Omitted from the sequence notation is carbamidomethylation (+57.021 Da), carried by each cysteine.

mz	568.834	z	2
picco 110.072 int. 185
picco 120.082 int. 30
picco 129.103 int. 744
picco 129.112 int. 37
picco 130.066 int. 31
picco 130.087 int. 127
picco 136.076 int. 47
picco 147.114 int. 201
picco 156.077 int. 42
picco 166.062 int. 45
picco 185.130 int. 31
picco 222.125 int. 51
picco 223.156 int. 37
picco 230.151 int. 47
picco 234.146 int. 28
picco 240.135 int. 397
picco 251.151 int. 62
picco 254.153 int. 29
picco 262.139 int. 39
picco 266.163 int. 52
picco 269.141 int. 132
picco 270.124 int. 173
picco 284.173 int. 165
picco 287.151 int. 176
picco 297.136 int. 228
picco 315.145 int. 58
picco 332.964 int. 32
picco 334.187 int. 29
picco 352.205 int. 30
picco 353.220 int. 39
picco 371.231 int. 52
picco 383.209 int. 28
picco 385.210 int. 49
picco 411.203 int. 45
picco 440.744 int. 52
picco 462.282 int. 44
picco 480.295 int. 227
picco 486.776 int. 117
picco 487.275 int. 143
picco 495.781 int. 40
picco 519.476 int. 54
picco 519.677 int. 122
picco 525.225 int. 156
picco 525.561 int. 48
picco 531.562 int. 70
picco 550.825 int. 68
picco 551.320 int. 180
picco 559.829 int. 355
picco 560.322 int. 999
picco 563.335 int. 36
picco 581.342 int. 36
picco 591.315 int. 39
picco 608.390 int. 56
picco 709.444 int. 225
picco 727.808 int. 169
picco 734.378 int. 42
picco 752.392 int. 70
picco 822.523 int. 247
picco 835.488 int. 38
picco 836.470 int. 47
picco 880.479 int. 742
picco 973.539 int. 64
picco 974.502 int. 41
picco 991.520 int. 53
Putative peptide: QWITKPVHK, 99%
Elemental formula: C54H85N15O12
Share of listed intensity explained: 57%
Cleavages seen: 6 of 8
Protein's organism: Homo sapiens
Neutral mass: 1135.653 Da
Stretches of unproven order: Q1-W2, P6-V7
Marked peaks:
- 110.07: H immonium
- 129.10: y1-H2O+
- 130.09: y1-NH3+
- 147.11: y1+
- 230.15: int(TK)
- 266.16: y2-H2O+
- 284.17: y2+
- 287.15: a2+
- 297.14: b2-H2O+
- 315.15: b2+
- 334.19: int(PVH)
- 411.20: b3-NH3+
- 462.28: y4-H2O+
- 480.30: y4+
- 486.78: b8-H2O++
- 487.28: b8-H2O++ 13C
- 495.78: b8++
- 559.83: prec-H2O++
- 560.32: prec-NH3++
- 608.39: y5+
- 709.44: y6+
- 822.52: y7+
- 835.49: b7-H2O+
- 836.47: b7-NH3+

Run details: Material from Homo sapiens was analysed. The data were collected using HCD fragmentation.